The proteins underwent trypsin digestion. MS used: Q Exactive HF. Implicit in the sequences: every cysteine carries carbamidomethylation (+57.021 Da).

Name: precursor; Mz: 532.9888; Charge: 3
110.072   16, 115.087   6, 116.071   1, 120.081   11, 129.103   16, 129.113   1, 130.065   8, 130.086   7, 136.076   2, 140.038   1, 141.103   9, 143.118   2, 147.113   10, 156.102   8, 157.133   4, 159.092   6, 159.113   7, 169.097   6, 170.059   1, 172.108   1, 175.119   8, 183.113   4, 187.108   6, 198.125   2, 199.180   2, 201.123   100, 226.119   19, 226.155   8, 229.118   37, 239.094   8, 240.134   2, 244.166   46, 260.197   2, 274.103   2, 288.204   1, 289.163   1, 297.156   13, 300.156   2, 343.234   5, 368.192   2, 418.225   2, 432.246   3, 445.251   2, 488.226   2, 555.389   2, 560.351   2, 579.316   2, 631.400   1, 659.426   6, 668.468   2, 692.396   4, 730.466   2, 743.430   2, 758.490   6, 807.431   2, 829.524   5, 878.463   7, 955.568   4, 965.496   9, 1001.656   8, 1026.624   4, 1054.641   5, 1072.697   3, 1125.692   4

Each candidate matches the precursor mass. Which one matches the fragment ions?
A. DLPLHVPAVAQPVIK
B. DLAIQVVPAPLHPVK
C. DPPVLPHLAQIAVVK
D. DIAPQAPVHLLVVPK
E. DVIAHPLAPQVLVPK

Candidate D, DIAPQAPVHLLVVPK. Matches (b and y ions) = 3 for A, 4 for B, 1 for C, 9 for D and 4 for E.

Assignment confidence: confident
What each peak is:
- 147.113: y_1 +K
- 244.166: y_2 +P
- 343.234: y_3 +V
- 555.389: y_5 +LV
- 668.468: y_6 +L
- 1001.656: y_9 +PVH
- 1072.697: y_10 +A
- 229.118: b_2 +DI
- 300.156: b_3 +A
- 129.103: y_1-H2O
- 130.086: y_1-NH3
- 226.155: y_2-H2O
- 201.123: a_2
- 141.103: int AP-CO
- 169.097: int AP
- 198.125: int PQ-CO
- 226.119: int PQ
- 297.156: int APQ
- 368.192: int APQA
- 659.426: int PVHLLV
- 110.072: imm H